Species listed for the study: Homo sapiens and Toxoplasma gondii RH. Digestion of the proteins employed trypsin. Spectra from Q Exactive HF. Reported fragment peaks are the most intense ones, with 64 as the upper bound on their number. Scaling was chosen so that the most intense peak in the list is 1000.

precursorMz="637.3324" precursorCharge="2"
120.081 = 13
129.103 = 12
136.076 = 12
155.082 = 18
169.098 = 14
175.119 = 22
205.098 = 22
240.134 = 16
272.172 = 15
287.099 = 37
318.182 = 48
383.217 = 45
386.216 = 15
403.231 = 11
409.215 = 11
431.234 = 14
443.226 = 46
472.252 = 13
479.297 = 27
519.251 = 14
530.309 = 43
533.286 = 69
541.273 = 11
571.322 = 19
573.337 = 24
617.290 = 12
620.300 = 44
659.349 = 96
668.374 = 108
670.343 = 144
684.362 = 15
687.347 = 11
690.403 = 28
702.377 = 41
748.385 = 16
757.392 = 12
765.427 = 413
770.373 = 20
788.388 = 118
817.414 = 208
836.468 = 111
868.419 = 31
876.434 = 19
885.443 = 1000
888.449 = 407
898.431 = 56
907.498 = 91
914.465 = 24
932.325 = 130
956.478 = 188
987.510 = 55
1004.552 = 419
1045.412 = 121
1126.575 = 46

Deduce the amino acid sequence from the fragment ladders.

Converting the precursor at m/z 637.3324 (2+) to neutral mass gives 1272.650 Da.

y-ion series, C-terminus onward, starting at 19.018 (water plus a proton):
y1 175.119: +156.101 = R
y3 431.234: +256.115 = perhaps Q + Q
y4 530.309: +99.075 = V
y5 659.349: +129.040 = E
y6 788.388: +129.039 = E
y7 885.443: +97.055 = P
y8 956.478: +71.035 = A
y10 1126.575: +170.097 = possibly A + V, or G + L/I (order not shown)
Last y ion to whole peptide (MH+): 147.08 = F

The b series is read from the N-terminus and starts from a proton (1.007):
b2 205.098: +204.091 = possibly F + G (order not shown)
b3 318.182: +113.084 = L/I

b 205.098 plus y 1126.575 differs from the neutral mass plus two protons by 57.01 = G

Putting the steps together: FGLAPEEV<gap 256.115>R. This is not a full sequence. Read L as L or I.

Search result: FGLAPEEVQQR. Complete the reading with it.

256.115 = QQ (calculated 256.117)
Calculated mass 1272.646 Da; observed 1272.650 Da.

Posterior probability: 99%
Peaks accounted for: imm. F = 120.081, y1 = 175.119, b2 = 205.098, b3 = 318.182, y3 = 431.234, y7++ = 443.226, y4 = 530.309, y5 = 659.349, y6-H2O = 770.373, y6 = 788.388, y7-NH3 = 868.419, y7 = 885.443, y8 = 956.478, y10 = 1126.575